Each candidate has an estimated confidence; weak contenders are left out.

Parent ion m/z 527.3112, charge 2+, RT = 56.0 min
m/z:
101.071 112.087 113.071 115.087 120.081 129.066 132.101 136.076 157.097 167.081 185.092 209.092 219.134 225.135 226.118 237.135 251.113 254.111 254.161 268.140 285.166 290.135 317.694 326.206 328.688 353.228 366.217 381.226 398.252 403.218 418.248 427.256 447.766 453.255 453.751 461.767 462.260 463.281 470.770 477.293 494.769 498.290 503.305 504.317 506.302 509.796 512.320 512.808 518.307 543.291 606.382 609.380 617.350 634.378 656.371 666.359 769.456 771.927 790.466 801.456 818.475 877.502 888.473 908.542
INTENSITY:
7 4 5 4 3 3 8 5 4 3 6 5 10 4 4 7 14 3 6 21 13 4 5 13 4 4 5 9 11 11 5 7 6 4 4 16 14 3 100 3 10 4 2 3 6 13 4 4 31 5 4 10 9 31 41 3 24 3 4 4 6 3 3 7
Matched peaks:
y_1+ +L 132.101
y_2+ +S 219.134
y_4+ +PS 403.218
y_6+ +PR 656.371
y_6++ 328.688
y_7+ +L 769.456
y_8++ +R 463.281
b_2+ +QR 285.166
b_3+ +L 398.252
b_5++ +PR 326.206
b_7++ +PS 418.248
b_8++ +S 461.767
b_2-NH3+ 268.140
b_3-NH3+ 381.226
b_4-H2O+ 477.293
b_5-NH3+ 634.378
b_5-NH3++ 317.694
b_6-NH3++ 366.217
b_8-NH3++ 453.255
a_1+ 101.071
precursor-H2O++ 518.307
int. PS-CO 157.097
int. PS-H2O 167.081
int. PS 185.092
int. PR 254.161
Imm-R-NH3 112.087
Ranked matches:
  QRLPRPSSL (firm, 99%)
Formula: C45H80N16O13
Calculated monoisotopic mass: 1052.6091 Da
Matched intensity: 50%
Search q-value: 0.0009
From protein: Fermitin family homolog 3 (FERMT3, Q86UX7)
Location: 211-219

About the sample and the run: Sample species: Homo sapiens. Sample conditions: material: peripheral blood mononuclear cells; clinical group: acute myeloid leukemia; extract: HLA-bound peptides (immunoprecipitation). Which protease was used? None; the peptides were measured undigested. MS2 fragmentation method: HCD.